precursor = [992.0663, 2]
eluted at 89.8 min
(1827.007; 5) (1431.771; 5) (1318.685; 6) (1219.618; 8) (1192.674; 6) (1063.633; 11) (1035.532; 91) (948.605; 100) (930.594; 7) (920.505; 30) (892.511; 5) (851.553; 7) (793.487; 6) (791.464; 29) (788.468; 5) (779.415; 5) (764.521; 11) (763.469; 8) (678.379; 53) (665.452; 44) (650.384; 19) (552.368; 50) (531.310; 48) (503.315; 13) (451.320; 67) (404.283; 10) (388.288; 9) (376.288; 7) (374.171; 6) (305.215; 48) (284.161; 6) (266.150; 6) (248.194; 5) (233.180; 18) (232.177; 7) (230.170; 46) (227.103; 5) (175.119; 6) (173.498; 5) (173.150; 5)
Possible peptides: {"(+304.21)-PEFLEDPSVLTK(+304.21)": "high, 99%"}
PTMs: a TMTpro tag on the N-terminus and a TMTpro tag on K12 | Precursor error: -2.1 ppm | Intensity explained: 82% | Cleavages seen: 10 of 11 | Precursor neutral mass: 1982.118 Da | Residues the ladder does not order: P1-E2
Ions assigned:
m/z 451.32: y_1
m/z 552.37: y_2
m/z 665.45: y_3
m/z 764.52: y_4
m/z 851.55: y_5
m/z 948.61: y_6
m/z 1063.63: y_7
m/z 1192.67: y_8
m/z 531.31: b_2
m/z 678.38: b_3
m/z 791.46: b_4
m/z 920.51: b_5
m/z 1035.53: b_6
m/z 1219.62: b_8
m/z 1318.69: b_9
m/z 1431.77: b_10
m/z 930.59: y_6-18
m/z 503.32: a_2
m/z 650.38: a_3
m/z 763.47: a_4
m/z 892.51: a_5
m/z 266.15: PSV-18 internal
m/z 284.16: PSV internal
m/z 305.22: whole tag

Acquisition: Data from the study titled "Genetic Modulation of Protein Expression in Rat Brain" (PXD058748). Organism of origin: Rattus norvegicus. Experimental condition: material: whole brain. Digested with trypsin. MS/MS on Orbitrap Fusion, fragmentation by HCD.